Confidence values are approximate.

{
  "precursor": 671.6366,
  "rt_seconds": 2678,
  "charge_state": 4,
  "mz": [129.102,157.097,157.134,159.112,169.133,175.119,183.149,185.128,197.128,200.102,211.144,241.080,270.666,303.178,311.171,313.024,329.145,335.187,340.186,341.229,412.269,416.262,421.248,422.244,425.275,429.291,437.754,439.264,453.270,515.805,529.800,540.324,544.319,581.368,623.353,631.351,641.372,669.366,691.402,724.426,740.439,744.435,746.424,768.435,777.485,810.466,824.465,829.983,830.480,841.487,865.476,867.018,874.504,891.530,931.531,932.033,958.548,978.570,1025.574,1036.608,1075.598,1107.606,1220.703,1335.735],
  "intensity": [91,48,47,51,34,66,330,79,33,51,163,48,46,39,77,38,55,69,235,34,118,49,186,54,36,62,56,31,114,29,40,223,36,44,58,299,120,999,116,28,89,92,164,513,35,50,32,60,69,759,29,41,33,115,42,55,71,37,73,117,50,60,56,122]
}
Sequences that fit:
* RIAAQEVPIEIKPVNPSPLSQLQR (prob. 99%)
Chemical formula: C119H203N35O35
Precursor mass error: -0.3 ppm
Bond coverage: 17 of 23
Species: Homo sapiens
Explained peaks:
157.134,int. IA-28
169.133,int. VP-28
175.119,y1
183.149,int. PI-28
185.128,int. IA
197.128,int. VP
200.102,int. AQ
211.144,int. PI
270.666,b5^2+
303.178,y2
311.171,int. PVN
329.145,int. AQE
335.187,b6^2+
340.186,int. PIE
341.229,b3
412.269,b4
416.262,y3
421.248,y7^2+
439.264,int. KPVN
453.270,int. PIEI
540.324,b5
544.319,y4
581.368,int. PIEIK
631.351,y5
641.372,a6
669.366,b6
740.439,a7
744.435,y6
768.435,b7
824.465,y7-17
829.983,b15^2+
830.480,b15^2+ iso1
841.487,y7
958.548,y17^2+
978.570,b9
1025.574,y9
1107.606,b10
1220.703,b11
1335.735,y12

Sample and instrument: Species sampled: Homo sapiens. For these spectra the fragmentation method was HCD.